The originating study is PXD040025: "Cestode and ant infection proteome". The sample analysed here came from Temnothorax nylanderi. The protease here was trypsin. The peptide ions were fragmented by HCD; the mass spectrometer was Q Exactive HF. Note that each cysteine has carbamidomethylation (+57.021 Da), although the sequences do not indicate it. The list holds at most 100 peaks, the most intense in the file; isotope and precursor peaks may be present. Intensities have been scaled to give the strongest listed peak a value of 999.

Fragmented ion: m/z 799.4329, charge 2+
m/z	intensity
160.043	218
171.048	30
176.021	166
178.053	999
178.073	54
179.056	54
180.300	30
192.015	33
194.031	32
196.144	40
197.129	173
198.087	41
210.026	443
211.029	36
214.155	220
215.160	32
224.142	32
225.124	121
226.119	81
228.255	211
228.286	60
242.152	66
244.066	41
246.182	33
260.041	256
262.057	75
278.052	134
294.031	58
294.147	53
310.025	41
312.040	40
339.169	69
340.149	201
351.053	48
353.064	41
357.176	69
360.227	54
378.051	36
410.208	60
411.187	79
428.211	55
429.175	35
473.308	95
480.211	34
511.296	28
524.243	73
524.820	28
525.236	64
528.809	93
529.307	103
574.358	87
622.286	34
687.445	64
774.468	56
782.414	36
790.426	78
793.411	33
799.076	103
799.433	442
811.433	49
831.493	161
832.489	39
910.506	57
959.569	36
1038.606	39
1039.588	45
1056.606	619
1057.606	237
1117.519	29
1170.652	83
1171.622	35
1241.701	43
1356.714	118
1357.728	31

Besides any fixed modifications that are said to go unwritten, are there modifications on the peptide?
Nope.

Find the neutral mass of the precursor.
A neutral mass of 1596.851 Da follows from (m/z − 1.00728) × 2.

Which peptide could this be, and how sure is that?
QLDANPQGSLTLNVK (prob. 0.99)

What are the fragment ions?
246.182 is y2, 360.227 is y3, 473.308 is y4, 574.358 is y5, 687.445 is y6, 774.468 is y7, 831.493 is y8, 959.569 is y9, 1056.606 is y10, 528.809 is y10++, 1170.652 is y11, 1241.701 is y12, 1356.714 is y13, 242.152 is b2, 357.176 is b3, 428.211 is b4, 1038.606 is y10-H2O, 1039.588 is y10-NH3, 224.142 is b2-H2O, 225.124 is b2-NH3, 339.169 is b3-H2O, 340.149 is b3-NH3, 410.208 is b4-H2O, 411.187 is b4-NH3, 524.243 is b5-H2O, 525.236 is b5-NH3, 622.286 is b6-NH3, 214.155 is a2, 790.426 is p-H2O++, 799.433 is p++, 226.119 is int PQ, 215.160 is a2 13C, 529.307 is y10++ 13C, 832.489 is y8 13C, 1057.606 is y10 13C, 1357.728 is y13 13C

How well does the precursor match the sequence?
The mass error is +2.6 ppm, as the calculated m/z is 799.4308.